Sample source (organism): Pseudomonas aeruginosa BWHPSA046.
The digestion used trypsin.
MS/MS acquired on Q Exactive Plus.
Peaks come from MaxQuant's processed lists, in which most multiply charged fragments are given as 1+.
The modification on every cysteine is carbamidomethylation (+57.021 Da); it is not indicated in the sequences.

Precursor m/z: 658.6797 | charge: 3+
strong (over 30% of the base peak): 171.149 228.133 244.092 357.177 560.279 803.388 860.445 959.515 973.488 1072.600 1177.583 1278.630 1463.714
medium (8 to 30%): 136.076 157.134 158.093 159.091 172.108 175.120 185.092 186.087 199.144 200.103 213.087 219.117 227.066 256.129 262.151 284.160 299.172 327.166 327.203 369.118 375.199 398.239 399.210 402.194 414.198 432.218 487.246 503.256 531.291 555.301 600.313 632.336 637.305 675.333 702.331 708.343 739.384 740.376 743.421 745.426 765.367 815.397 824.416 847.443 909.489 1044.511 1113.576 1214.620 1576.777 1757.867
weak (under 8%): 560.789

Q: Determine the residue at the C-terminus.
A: Arginine, written R.

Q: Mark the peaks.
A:
y1	175.120
y2	262.151
y3	399.210
y5	555.301
y6	702.331
y7	803.388
y7++	402.194
y9	973.488
y9++	487.246
y10++	560.789
y11	1177.583
y12	1278.630
y13++	675.333
y14	1463.714
y15	1576.777
y16++	824.416
b2	199.144
b3	327.203
b4	398.239
y1-NH3	158.093
y7-CH4SO	739.384
y9-CH4SO	909.489
y11-CH4SO	1113.576
y12-CH4SO	1214.620
y16-H2O++	815.397
y17-H2O	1757.867
a2	171.149
int. VQA	299.172

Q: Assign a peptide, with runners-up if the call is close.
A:
* VVQAINATGFGLTM[Oxidation]GVHSR | 0.99

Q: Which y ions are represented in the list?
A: y1, y2, y3, y5, y6, y7, y9, y10, y11, y12, y13, y14, y15 and y16.

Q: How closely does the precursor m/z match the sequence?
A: Referenced to the computed m/z of 658.6790, the error is +1.0 ppm.

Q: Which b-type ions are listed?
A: b2, b3 and b4.